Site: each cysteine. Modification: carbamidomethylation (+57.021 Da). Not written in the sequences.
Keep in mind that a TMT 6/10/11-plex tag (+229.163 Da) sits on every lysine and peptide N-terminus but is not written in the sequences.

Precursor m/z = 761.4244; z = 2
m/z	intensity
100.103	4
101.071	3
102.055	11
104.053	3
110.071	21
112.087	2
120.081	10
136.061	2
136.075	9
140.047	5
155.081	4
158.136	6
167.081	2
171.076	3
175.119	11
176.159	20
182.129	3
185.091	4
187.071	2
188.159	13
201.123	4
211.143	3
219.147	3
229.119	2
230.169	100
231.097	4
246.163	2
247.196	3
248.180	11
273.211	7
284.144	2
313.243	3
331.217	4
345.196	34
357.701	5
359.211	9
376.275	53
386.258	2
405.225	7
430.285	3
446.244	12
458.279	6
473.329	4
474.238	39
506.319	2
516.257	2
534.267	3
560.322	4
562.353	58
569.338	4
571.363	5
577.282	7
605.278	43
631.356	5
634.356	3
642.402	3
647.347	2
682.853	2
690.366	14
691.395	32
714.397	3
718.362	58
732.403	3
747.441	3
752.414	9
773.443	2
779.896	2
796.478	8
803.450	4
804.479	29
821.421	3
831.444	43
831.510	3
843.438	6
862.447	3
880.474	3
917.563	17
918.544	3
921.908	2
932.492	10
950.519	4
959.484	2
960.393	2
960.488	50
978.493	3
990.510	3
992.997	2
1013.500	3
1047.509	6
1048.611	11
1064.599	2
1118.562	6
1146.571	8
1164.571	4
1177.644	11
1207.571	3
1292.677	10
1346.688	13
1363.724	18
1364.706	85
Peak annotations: 230.169 is intact tag, 718.362 is b4, 562.353 is y2, 376.275 is y1, 960.488 is b6, 605.278 is b3, 831.444 is b5, 474.238 is b2, 345.196 is b1, 691.395 is y3, 804.479 is y4, 917.563 is y5, 690.366 is a4, 446.244 is a2, 102.055 is imm. E, 1048.611 is y6, 1177.644 is y7, 932.492 is a6, 752.414 is parent-H2O²⁺, 1146.571 is b7, 577.282 is a3, 803.450 is a5, 104.053 is imm. M
Peptide matches:
#1 DEMLLEWK: 99%
Modified residues: only the fixed ones
Elemental formula: C64[13C]8H114N12[15N]2O19S
Calculated monoisotopic mass: 1520.8314 Da
Bond coverage: 7 of 7
From protein: Spectrin beta chain (NEMVEDRAFT_v1g165235, A7S1C0)
Taxon: Nematostella vectensis
Observed mass: 1520.834 Da
Order not fixed by the main ion series: none

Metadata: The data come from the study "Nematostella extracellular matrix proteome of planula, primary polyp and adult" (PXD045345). Origin (species): Nematostella vectensis. Conditions of this sample: material: decellularized mesoglea (extracellular matrix). Digestion was done with trypsin. Run on Q Exactive.